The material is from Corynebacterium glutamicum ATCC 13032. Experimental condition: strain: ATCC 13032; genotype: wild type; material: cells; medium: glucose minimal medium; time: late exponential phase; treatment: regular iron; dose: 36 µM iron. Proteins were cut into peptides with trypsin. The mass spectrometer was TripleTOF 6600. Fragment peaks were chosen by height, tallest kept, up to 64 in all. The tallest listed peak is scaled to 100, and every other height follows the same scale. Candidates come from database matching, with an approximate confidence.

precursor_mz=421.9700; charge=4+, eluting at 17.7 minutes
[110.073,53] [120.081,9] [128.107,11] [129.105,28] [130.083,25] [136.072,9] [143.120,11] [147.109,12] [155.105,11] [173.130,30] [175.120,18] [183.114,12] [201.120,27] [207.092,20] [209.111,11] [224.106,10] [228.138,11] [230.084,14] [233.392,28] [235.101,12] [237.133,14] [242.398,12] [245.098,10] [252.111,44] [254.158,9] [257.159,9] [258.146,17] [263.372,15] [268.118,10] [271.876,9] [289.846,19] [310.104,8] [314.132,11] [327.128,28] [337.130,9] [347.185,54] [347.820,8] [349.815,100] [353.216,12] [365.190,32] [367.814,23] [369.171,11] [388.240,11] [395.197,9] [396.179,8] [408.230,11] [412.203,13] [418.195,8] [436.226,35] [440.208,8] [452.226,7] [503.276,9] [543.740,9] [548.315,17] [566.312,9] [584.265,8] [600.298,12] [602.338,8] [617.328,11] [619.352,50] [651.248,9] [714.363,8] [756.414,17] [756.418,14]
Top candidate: VTVEDSAGAVHASTGKR
Probability: 0.90
Theoretical neutral mass: 1683.8540 Da
Error: -1.8 ppm
Bonds covered: 5 of 16
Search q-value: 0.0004
Protein match: Anaerobic dehydrogenases, typically selenocysteine-containing (Cgl0529, Q8NSY6)
Species: Corynebacterium glutamicum
Peaks accounted for:
[110.073,53] [immonium H] [120.081,9] [n/a] [128.107,11] [n/a] [129.105,28] [n/a] [130.083,25] [n/a] [136.072,9] [n/a] [143.120,11] [n/a] [147.109,12] [n/a] [155.105,11] [n/a] [173.130,30] [a2] [175.120,18] [y1] [183.114,12] [b2-H2O] [201.120,27] [b2] [207.092,20] [n/a] [209.111,11] [n/a] [224.106,10] [n/a] [228.138,11] [n/a] [230.084,14] [n/a] [233.392,28] [n/a] [235.101,12] [n/a] [237.133,14] [n/a] [242.398,12] [n/a] [245.098,10] [n/a] [252.111,44] [n/a] [254.158,9] [n/a] [257.159,9] [n/a] [258.146,17] [n/a] [263.372,15] [n/a] [268.118,10] [n/a] [271.876,9] [n/a] [289.846,19] [n/a] [310.104,8] [n/a] [314.132,11] [n/a] [327.128,28] [n/a] [337.130,9] [n/a] [347.185,54] [n/a] [347.820,8] [n/a] [349.815,100] [n/a] [353.216,12] [n/a] [365.190,32] [internal-GAVH] [367.814,23] [n/a] [369.171,11] [n/a] [388.240,11] [n/a] [395.197,9] [n/a] [396.179,8] [n/a] [408.230,11] [n/a] [412.203,13] [n/a] [418.195,8] [n/a] [436.226,35] [n/a] [440.208,8] [n/a] [452.226,7] [n/a] [503.276,9] [n/a] [543.740,9] [n/a] [548.315,17] [y5] [566.312,9] [n/a] [584.265,8] [n/a] [600.298,12] [n/a] [602.338,8] [n/a] [617.328,11] [n/a] [619.352,50] [y6] [651.248,9] [n/a] [714.363,8] [n/a] [756.414,17] [y7] [756.418,14] [n/a]